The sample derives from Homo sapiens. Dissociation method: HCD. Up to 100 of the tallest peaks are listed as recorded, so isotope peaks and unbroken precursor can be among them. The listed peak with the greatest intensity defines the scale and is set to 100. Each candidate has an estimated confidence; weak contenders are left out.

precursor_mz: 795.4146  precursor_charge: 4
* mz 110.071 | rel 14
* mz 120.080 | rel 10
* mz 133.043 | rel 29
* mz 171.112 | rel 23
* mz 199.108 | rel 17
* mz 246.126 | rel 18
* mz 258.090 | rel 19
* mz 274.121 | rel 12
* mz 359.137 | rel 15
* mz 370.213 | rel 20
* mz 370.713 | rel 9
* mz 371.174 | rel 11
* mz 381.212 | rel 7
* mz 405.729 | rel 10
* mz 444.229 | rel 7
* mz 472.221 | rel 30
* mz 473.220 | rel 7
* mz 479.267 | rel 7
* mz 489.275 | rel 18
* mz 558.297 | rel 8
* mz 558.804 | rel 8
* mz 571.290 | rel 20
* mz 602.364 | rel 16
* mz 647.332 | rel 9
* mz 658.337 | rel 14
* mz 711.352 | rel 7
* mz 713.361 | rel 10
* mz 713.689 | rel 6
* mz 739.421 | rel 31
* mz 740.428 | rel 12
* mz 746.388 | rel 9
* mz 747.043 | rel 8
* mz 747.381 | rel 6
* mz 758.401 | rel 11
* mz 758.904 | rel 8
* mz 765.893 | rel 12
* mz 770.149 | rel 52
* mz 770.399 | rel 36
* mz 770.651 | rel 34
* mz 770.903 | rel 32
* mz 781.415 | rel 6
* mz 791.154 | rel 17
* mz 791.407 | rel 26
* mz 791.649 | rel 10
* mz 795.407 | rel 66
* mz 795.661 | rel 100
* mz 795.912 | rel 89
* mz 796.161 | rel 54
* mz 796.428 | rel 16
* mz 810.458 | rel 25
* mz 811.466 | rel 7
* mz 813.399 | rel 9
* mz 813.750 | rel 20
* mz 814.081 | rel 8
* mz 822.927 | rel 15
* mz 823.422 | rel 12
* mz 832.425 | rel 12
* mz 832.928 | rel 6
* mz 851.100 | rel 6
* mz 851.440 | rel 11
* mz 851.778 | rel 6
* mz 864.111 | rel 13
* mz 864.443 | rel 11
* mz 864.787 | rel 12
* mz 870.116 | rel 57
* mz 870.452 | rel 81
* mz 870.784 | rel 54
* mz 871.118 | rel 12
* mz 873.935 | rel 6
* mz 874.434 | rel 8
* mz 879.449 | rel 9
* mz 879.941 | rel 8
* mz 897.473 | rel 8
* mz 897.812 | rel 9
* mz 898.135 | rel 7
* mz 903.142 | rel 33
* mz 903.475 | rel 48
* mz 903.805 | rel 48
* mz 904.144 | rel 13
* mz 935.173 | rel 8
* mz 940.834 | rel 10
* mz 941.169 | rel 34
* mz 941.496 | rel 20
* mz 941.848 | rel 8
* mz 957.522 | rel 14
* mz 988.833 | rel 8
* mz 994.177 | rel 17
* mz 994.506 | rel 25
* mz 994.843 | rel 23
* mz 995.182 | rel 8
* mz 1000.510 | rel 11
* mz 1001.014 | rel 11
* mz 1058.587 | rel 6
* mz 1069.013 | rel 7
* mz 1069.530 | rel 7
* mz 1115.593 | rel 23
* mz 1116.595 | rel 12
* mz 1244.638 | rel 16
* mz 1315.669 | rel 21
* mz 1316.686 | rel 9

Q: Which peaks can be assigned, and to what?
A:
  489.275 y4
  602.364 y5
  739.421 y6
  370.213 y6 2+
  810.458 y7
  405.729 y7 2+
  957.522 y8
  479.267 y8 2+
  1058.587 y9
  1115.593 y10
  558.297 y10 2+
  1244.638 y11
  1315.669 y12
  658.337 y12 2+
  758.401 y14 2+
  822.927 y15 2+
  879.449 y16 2+
  1000.510 y18 2+
  851.100 y23 3+
  870.116 y24 3+
  903.142 y25 3+
  940.834 y26 3+
  994.177 y27 3+
  770.149 y28 4+
  199.108 b2
  359.137 b3
  472.221 b4
  571.290 b5
  647.332 b12 2+
  711.352 b13 2+
  832.425 b15 2+
  873.935 b16-H2O 2+
  874.434 b16-NH3 2+
  171.112 a2
  444.229 a4
  791.154 precursor-NH3 4+
  795.407 precursor 4+
  246.126 int C(+57.02)L-CO
  258.090 int PC(+57.02)
  274.121 int C(+57.02)L
  371.174 int PC(+57.02)L
  110.071 imm. H
  120.080 imm. F
  133.043 imm. C(cam)
  370.713 y6 2+ isotope
  473.220 b4 isotope
  558.804 y10 2+ isotope
  740.428 y6 isotope
  758.904 y14 2+ isotope
  770.399 y28 4+ isotope
  770.651 y28 4+ 2nd isotope
  770.903 y28 4+ 3rd isotope
  791.407 precursor-NH3 4+ isotope
  795.661 precursor 4+ isotope
  795.912 precursor 4+ 2nd isotope
  796.161 precursor 4+ 3rd isotope
  811.466 y7 isotope
  823.422 y15 2+ isotope
  832.928 b15 2+ isotope
  851.440 y23 3+ isotope
  851.778 y23 3+ 2nd isotope
  870.452 y24 3+ isotope
  870.784 y24 3+ 2nd isotope
  871.118 y24 3+ 3rd isotope
  903.475 y25 3+ isotope
  903.805 y25 3+ 2nd isotope
  904.144 y25 3+ 3rd isotope
  941.169 y26 3+ isotope
  941.496 y26 3+ 2nd isotope
  994.506 y27 3+ isotope
  994.843 y27 3+ 2nd isotope
  995.182 y27 3+ 3rd isotope
  1001.014 y18 2+ isotope
  1116.595 y10 isotope

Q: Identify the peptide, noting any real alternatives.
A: TPC(+57.02)LVGLSLTHNQLETVAEGTFAHLSNLR - 99%